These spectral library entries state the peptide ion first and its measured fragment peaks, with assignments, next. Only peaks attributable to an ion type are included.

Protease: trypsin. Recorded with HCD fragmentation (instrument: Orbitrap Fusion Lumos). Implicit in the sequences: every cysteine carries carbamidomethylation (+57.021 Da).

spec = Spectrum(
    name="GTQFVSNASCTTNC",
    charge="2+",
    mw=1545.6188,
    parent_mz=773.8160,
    peaks=[(101.071, 426, "immonium Q"), (120.081, 113, "immonium F"), (133.044, 306, "immonium C(cam)"), (141.066, 394, "b2-H2O"), (159.077, 110, "b2"), (179.049, 999, "y1"), (269.126, 622, "b3-H2O"), (273.121, 83, "int(SNA)"), (275.082, 76, "y2-H2O"), (276.066, 348, "y2-NH3"), (287.136, 504, "b3"), (293.093, 909, "y2"), (377.114, 156, "y3-NH3"), (394.141, 233, "y3"), (406.211, 186, "a4"), (434.206, 461, "b4"), (477.178, 107, "y4-H2O"), (478.163, 88, "y4-NH3"), (495.189, 246, "y4"), (505.280, 144, "a5"), (515.264, 154, "b5-H2O"), (533.275, 244, "b5"), (655.220, 123, "y5"), (742.252, 95, "y6"), (788.364, 102, "b8-NH3"), (805.388, 115, "b8"), (1014.364, 78, "y9")]
)
Conf.: confident, 99%